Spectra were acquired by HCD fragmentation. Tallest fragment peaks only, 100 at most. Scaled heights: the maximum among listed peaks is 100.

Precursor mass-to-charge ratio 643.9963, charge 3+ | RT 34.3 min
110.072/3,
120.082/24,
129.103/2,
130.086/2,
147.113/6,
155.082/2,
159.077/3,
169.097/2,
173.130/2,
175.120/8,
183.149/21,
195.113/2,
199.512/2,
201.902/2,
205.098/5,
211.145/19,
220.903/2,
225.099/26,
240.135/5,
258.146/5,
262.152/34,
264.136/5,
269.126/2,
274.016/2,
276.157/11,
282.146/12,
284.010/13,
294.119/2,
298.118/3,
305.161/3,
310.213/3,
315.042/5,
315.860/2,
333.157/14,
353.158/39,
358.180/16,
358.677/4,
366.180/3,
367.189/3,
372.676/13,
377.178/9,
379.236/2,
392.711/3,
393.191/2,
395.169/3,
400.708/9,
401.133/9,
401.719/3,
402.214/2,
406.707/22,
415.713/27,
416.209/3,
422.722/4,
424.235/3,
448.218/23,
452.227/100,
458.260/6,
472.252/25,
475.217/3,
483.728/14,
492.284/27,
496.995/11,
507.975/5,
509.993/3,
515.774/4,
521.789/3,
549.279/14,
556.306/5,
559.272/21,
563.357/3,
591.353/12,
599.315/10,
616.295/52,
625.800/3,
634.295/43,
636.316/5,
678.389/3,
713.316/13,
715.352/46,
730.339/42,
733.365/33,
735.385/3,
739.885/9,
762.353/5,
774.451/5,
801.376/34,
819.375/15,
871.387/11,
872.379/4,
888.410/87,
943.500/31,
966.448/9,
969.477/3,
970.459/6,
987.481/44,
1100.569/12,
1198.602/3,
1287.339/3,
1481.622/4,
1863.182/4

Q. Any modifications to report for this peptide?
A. No reportable modification.

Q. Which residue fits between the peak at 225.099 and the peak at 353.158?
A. The separation is 128.059, consistent with glutamine (Q) at residue mass 128.059.

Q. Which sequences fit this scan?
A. {"SHQVPPSPLVSANGPGEEK": 0.99}

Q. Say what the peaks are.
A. 110.072 Imm-H; 129.103 y1-H2O; 130.086 y1-NH3; 147.113 y1; 155.082 internal-GP; 159.077 internal-SA; 183.149 internal-PL-CO; 195.113 internal-PP; 211.145 internal-PL; 225.099 b2; 258.146 y2-H2O; 264.136 internal-PPS-H2O; 269.126 internal-NGP; 276.157 y2; 282.146 internal-PPS; 310.213 internal-PLV; 353.158 b3; 358.180 b7-H2O++; 358.677 b7-NH3++; 367.189 b7++; 406.707 b8-H2O++; 415.713 b8++; 424.235 a4; 452.227 b4; 472.252 b9++; 492.284 internal-PPSPL; 521.789 b10++; 549.279 b5; 556.306 b11-H2O++; 559.272 y5; 591.353 internal-PPSPLV; 599.315 y12++; 616.295 y6; 713.316 y7-NH3; 715.352 b7-H2O; 730.339 y7; 733.365 b7; 739.885 y15++; 801.376 y8; 871.387 y9-NH3; 888.410 y9; 943.500 b9; 969.477 y10-H2O; 970.459 y10-NH3; 987.481 y10; 1100.569 y11

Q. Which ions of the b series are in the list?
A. b2, b3, b4, b5, b7, b8, b9 and b10.

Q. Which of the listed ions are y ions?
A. y1, y2, y5, y6, y7, y8, y9, y10, y11, y12 and y15.